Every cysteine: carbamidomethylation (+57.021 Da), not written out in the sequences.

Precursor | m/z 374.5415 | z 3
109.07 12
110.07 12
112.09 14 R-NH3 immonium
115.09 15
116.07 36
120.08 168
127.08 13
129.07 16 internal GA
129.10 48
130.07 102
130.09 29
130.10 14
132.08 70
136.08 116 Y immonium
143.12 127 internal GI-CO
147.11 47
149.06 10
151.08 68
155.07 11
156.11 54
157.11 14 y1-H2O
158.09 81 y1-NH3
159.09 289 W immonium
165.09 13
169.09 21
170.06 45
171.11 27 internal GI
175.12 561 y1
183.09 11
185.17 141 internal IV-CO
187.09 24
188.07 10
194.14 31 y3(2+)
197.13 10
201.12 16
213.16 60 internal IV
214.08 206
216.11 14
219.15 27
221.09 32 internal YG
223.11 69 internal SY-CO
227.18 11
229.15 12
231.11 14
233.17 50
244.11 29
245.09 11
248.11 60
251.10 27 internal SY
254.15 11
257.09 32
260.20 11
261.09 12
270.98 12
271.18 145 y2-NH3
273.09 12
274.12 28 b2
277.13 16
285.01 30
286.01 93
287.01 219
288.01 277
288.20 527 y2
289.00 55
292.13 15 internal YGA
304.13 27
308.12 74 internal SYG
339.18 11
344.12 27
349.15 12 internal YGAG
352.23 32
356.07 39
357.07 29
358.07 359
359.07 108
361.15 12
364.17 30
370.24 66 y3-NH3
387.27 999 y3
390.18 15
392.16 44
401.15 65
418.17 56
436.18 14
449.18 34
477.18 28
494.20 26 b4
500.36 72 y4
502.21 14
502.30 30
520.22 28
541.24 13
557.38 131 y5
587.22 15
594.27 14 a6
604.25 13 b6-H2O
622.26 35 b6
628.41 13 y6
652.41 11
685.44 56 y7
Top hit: WSYGAGIVLR
Confidence: 99%
Could also be: none
Modified residues: none
Mass error: -0.2 ppm
Share of listed intensity explained: 55%
Bonds covered: 8 of 9
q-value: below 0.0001
Observed mass: 1120.603 Da

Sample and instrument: Sample details: material: SDS-PAGE gel band of immunoprecipitate; treatment: immunoprecipitation with monoclonal antibody; extract: antibody pull-down, in-gel digest. The protein sample was treated with trypsin for digestion. Fragmentation was carried out by HCD.